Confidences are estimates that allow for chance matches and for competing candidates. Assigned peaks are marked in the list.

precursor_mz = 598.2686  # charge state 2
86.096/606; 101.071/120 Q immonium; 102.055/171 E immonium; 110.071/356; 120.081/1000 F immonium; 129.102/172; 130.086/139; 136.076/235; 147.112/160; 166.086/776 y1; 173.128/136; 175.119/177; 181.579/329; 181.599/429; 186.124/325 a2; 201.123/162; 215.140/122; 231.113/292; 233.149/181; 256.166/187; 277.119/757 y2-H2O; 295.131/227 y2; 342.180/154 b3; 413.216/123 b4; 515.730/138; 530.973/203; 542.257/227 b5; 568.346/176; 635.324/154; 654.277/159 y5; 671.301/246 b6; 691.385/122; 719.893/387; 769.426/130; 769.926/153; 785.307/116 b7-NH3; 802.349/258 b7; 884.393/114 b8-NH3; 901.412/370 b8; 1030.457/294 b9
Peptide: NVQAEEMVEF (very high, 99%)
Mods: none
Chemical formula: C51H78N12O19S
Mass error: -0.0 ppm
Measured neutral mass: 1194.523 Da
Peptide ends: one end was not made by the enzyme
Order taken from the database: N1-Q3

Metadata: The sample analysed here came from Homo sapiens. Recorded for this sample: material: sural nerve tissue, fresh frozen; extract: RIPA buffer then 8 M urea, Bullet Blender; dose: 10000 µg tissue. Proteins were proteolysed with trypsin. Spectra were recorded on Orbitrap Eclipse using HCD fragmentation.